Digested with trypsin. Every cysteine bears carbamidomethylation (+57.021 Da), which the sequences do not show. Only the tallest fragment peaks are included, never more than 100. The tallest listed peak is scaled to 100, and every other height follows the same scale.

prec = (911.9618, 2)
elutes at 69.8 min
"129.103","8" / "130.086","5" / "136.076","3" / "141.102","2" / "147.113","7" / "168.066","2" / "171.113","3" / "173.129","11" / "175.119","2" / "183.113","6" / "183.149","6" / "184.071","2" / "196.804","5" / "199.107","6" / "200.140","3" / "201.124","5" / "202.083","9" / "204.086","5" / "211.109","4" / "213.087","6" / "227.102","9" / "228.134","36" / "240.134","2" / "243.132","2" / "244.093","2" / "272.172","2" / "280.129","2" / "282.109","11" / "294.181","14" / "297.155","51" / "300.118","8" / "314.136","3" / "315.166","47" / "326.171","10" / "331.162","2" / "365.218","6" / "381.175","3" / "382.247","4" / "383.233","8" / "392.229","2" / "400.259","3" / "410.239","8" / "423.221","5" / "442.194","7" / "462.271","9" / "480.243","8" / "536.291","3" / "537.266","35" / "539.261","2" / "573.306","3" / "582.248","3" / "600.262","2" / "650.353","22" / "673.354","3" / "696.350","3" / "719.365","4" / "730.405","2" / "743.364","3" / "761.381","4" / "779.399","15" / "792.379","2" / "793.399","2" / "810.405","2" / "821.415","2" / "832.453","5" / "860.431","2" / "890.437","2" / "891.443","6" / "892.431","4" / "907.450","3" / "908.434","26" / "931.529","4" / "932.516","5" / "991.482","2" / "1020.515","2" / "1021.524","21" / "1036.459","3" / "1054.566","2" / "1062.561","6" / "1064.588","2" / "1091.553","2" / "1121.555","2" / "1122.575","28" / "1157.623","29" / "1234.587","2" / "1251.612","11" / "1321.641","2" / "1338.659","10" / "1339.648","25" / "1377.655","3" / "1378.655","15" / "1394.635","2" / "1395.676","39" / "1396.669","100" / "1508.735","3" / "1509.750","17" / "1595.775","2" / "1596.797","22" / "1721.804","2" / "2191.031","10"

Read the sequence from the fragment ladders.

Precursor: m/z 911.9618; charge: 2+; neutral mass: 1821.909 Da.

y series | from C-terminus | start H2O + H+ (19.018):
y1 147.113: +128.095 = K
y2 294.181: +147.068 = F
y3 423.221: +129.040 = E
y4 480.243: +57.022 = G
y5 537.266: +57.023 = G
y6 650.353: +113.087 = L/I
y7 779.399: +129.046 = maybe E
y8 908.434: +129.035 = E
y9 1021.524: +113.090 = L/I
y10 1122.575: +101.051 = T
y11 1251.612: +129.037 = E
y12 1338.659: +87.047 = S
y13 1395.676: +57.017 = G
y15 1595.775: +200.099 = tentatively A + E, or L/I + S, or T + V, order unknown
From: last y ion; to: whole peptide (MH+); difference: 227.14 = tentatively A + R, or L/I + N, or Q + V, order unknown

The b ions, taken from the N-terminus, build up from a proton (1.007):
b2 228.134: +227.127 = tentatively A + R, or L/I + N, or Q + V, order unknown
b3 315.166: +87.032 = S

From b 315.166, y 1395.676 and the neutral mass: 113.08 = L/I

Combined: [227.127 Da]SLGSETLE[129.046 Da]LGGEFK. These steps give only the mass of each gap. L stands for leucine or isoleucine, which have the same mass.

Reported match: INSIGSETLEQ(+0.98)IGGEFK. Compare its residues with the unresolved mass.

227.127 = IN (calculated 227.127)
129.046 = Q(+0.98) (calculated 129.043)
Peptide mass: 1821.900 Da (calculated).

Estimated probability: 99%
Fragment assignments:
ion	m/z
y(1)	147.113
y(2)	294.181
y(3)	423.221
y(4)	480.243
y(5)	537.266
y(6)	650.353
y(7)	779.399
y(8)	908.434
y(9)	1021.524
y(10)	1122.575
y(11)	1251.612
y(12)	1338.659
y(13)	1395.676
y(14)	1508.735
y(15)	1595.775
b(2)	228.134
b(3)	315.166
y(1)-18	129.103
y(1)-17	130.086
y(7)-18	761.381
y(8)-18	890.437
y(11)-17	1234.587
y(12)-17	1321.641
y(13)-18	1377.655
y(13)-17	1378.655
b(2)-17	211.109
b(3)-18	297.155
b(4)-18	410.239
a(2)	200.140
int. IG	171.113
int. SI-28	173.129
int. SI-18	183.113
int. NS-18	184.071
int. SI	201.124
int. NS	202.083
int. LE	243.132
int. GGE	244.093